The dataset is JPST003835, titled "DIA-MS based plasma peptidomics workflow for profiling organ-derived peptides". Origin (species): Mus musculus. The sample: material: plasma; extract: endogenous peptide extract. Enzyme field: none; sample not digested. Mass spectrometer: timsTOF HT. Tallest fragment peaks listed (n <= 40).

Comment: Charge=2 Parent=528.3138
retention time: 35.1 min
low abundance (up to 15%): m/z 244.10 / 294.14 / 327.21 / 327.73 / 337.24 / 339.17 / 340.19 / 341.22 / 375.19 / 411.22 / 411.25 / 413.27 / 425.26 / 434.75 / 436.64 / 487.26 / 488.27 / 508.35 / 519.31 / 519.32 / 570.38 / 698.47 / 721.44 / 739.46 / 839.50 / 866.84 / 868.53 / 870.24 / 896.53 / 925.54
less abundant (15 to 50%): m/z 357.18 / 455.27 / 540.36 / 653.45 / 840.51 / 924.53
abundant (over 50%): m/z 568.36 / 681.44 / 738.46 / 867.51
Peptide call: RGLQLLGEGL
Certainty: firm, 99%
PTMs: none; Calculated mass: 1054.6135 Da; Mass error: -0.4 ppm; Intensity explained: 80%; Backbone bonds with an ion: 7 of 9; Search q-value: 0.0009; From protein: NACHT, LRR and PYD domains-containing protein 12 (Nlrp12, E9Q5R7); Protein positions: 949-958; Protein's organism: Mus musculus
Peak assignments: y4 at 375.19; y5 at 488.27; b3 at 327.21; b4 at 455.27; b5 at 568.36; b6 at 681.44; b6++ at 341.22; b7 at 738.46; b8 at 867.51; b9 at 924.53; y4-H2O at 357.18; b7-NH3 at 721.44; b8-H2O++ at 425.26; a5 at 540.36; a6 at 653.45; a8 at 839.50; a9 at 896.53; p-H2O++ at 519.31